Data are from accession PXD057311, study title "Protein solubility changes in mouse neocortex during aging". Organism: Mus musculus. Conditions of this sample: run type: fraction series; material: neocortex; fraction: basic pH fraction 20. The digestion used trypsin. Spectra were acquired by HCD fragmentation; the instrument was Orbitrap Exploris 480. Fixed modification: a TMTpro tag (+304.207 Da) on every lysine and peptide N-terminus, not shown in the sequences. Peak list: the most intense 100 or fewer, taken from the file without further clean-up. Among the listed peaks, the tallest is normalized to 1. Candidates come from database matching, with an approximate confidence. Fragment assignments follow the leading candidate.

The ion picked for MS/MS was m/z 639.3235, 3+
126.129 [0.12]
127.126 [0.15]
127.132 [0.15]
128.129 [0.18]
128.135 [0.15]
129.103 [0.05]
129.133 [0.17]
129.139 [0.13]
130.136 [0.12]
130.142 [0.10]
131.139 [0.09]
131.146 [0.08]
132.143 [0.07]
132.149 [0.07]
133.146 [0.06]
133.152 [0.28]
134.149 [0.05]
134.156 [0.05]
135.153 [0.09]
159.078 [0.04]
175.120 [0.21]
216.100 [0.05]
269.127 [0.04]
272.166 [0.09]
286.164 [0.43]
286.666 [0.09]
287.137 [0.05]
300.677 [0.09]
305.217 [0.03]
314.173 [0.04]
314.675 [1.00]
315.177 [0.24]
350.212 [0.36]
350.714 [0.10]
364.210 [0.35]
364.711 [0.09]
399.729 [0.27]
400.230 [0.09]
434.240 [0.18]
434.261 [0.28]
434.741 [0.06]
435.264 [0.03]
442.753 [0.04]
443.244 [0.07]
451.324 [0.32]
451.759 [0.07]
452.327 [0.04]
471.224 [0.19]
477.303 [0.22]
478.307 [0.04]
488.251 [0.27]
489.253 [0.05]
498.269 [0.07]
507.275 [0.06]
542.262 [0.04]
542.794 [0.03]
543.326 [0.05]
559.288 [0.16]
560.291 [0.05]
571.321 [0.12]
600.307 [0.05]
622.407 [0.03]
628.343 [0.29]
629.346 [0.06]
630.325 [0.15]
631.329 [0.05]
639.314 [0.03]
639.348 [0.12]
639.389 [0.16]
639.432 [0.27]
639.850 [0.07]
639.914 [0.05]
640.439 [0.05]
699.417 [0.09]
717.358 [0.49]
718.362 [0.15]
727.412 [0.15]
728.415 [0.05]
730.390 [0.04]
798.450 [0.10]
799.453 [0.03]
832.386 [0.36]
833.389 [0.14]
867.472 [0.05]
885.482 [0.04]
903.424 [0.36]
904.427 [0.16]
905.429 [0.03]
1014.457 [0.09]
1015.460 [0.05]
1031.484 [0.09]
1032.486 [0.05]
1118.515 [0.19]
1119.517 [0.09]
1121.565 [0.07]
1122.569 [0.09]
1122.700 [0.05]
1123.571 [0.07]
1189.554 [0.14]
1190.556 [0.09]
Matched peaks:
m/z 314.675: b3++
m/z 717.358: y7
m/z 286.164: b2++
m/z 903.424: y9
m/z 832.386: y8
m/z 364.210: b4++
m/z 628.343: b3
m/z 133.152: tag reporter
m/z 434.261: b1
m/z 399.729: b5++
m/z 488.251: y4
m/z 315.177: b3++ isotope
m/z 175.120: y1
m/z 1118.515: y11
m/z 471.224: y4-NH3
m/z 128.129: tag reporter
m/z 434.240: b6-H2O++
m/z 129.133: tag reporter
m/z 559.288: y5
m/z 904.427: y9 isotope
m/z 127.126: tag reporter
m/z 718.362: y7 isotope
m/z 630.325: y6
m/z 128.135: tag reporter
m/z 127.132: tag reporter
m/z 727.412: b4
m/z 833.389: y8 isotope
m/z 1189.554: y12
m/z 129.139: tag reporter
m/z 571.321: b2
m/z 130.136: tag reporter
m/z 126.129: tag reporter
m/z 798.450: b5
m/z 130.142: tag reporter
m/z 364.711: b4++ isotope
m/z 1031.484: y10
m/z 1014.457: y10-NH3
m/z 131.139: tag reporter
m/z 1190.556: y12 isotope
m/z 400.230: b5++ isotope
m/z 1119.517: y11 isotope
m/z 135.153: tag reporter
m/z 286.666: b2++ isotope
m/z 699.417: a4
m/z 131.146: tag reporter
m/z 132.143: tag reporter
m/z 498.269: b7-H2O++
m/z 132.149: tag reporter
m/z 443.244: b6++
m/z 507.275: b7++
m/z 434.741: b6-H2O++ isotope
m/z 629.346: b3 isotope
m/z 133.146: tag reporter
m/z 543.326: a2
m/z 216.100: internal SQ
m/z 134.149: tag reporter
m/z 867.472: b6-H2O
m/z 600.307: b9++
m/z 489.253: y4 isotope
m/z 287.137: y2-NH3
m/z 134.156: tag reporter
m/z 1015.460: y10-NH3 isotope
m/z 631.329: y6 isotope
m/z 1032.486: y10 isotope
m/z 728.415: b4 isotope
m/z 560.291: y5 isotope
m/z 542.262: y5-NH3
m/z 159.078: internal AS
m/z 885.482: b6
m/z 799.453: b5 isotope
m/z 905.429: y9 2nd isotope
m/z 305.217: tag ion
m/z 435.264: b1 isotope
m/z 542.794: b8++
Best match: EHGVASQADSAAPSER
Certainty: high
Modified residues: only the fixed ones | Chemical formula: C72[13C]7H127N23[15N]2O30 | Protein: DnaJ homolog subfamily C member 2 (Dnajc2, P54103) | Location: 528-543